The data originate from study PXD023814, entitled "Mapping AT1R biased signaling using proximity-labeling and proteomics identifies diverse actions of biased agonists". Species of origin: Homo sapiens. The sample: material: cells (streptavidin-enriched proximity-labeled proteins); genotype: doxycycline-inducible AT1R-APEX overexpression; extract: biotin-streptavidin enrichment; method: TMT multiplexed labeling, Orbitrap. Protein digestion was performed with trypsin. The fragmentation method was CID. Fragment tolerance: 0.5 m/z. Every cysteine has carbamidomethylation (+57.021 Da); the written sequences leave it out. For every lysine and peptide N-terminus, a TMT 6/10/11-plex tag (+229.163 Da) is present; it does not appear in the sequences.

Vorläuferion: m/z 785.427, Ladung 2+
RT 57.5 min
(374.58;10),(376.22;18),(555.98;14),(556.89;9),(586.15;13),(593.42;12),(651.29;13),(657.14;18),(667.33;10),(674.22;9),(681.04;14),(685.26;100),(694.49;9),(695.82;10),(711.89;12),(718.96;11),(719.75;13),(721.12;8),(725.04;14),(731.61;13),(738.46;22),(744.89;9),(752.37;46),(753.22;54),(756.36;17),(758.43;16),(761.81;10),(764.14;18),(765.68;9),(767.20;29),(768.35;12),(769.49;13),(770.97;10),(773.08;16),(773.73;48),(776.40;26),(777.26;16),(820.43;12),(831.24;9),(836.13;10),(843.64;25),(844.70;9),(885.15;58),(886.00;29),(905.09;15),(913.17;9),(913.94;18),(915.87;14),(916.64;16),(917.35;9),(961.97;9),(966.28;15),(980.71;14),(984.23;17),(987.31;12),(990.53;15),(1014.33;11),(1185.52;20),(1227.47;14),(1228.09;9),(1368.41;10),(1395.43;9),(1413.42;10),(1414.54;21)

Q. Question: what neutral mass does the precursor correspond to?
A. (m/z − 1.00728) × 2 = 1568.839 Da.

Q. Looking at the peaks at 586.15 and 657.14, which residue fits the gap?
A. The spacing of 70.99 matches alanine (A), whose residue mass is 71.04.

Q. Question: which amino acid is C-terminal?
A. R = arginine.

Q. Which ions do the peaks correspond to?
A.
555.98  y5
685.26  y6 +E
913.17  y8 +ID
984.23  y9 +A
1227.47  y11 +NE
586.15  b3 +INE
657.14  b4 +A
885.15  b6 +ID
1014.33  b7 +E
1185.52  b9 +GN
1395.43  b11 +PL
752.37  b5-H2O
753.22  b5-NH3
776.40  parent-H2O²⁺
886.00  b6 13C

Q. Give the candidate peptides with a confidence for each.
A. INEAIDEGNPLR (0.99)

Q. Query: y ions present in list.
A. y5, y6, y8, y9 and y11.

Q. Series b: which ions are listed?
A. b3, b4, b6, b7, b9 and b11.